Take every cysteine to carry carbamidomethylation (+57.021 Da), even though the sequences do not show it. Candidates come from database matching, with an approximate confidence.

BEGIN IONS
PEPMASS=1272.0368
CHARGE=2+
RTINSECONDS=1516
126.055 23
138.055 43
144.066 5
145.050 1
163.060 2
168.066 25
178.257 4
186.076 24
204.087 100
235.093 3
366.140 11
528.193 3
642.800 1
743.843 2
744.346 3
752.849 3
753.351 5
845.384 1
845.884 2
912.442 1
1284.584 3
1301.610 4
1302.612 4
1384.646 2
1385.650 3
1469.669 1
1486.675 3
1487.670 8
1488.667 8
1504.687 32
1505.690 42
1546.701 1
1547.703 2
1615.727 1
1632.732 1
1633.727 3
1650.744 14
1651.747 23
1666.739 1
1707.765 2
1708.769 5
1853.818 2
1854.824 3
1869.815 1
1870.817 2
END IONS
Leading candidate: QFN(+1241.45)STFRSVSE [highly likely]
Mods: an N-glycan of composition HexNAc3Hex3Fuc1 on N3; Calculated mass: 2542.0593 Da; Error: -0.1 ppm; Cleavages seen: 2 of 10; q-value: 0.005; Observed mass: 2542.059 Da
Labelled peaks: 204.087 is oxonium HexNAc | 138.055 is oxonium HexNAc fragment | 1505.690 is Y1 M+1 | 1504.687 is Y1 | 168.066 is oxonium HexNAc-2H2O | 186.076 is oxonium HexNAc-H2O | 1651.747 is Y1+Fuc M+1 | 1650.744 is Y1+Fuc | 366.140 is oxonium HexHexNAc | 144.066 is oxonium HexNAc fragment | 753.351 is Y1^2 M+1 | 1302.612 is Y0 M+1 | 1301.610 is Y0 | 752.849 is Y1^2 | 528.193 is oxonium Hex2HexNAc | 235.093 is y(2) | 1854.824 is Y2+Fuc M+1 | 1870.817 is Y3 M+1 | 1707.765 is Y2 | 1853.818 is Y2+Fuc | 1869.815 is Y3 | 912.442 is y(8)

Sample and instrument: Organism of origin: Homo sapiens. Conditions of this sample: material: cell lysate affinity pull-down; extract: anti-HA pull-down. Digested with Glu-C. Setup: Orbitrap Fusion Lumos, HCD.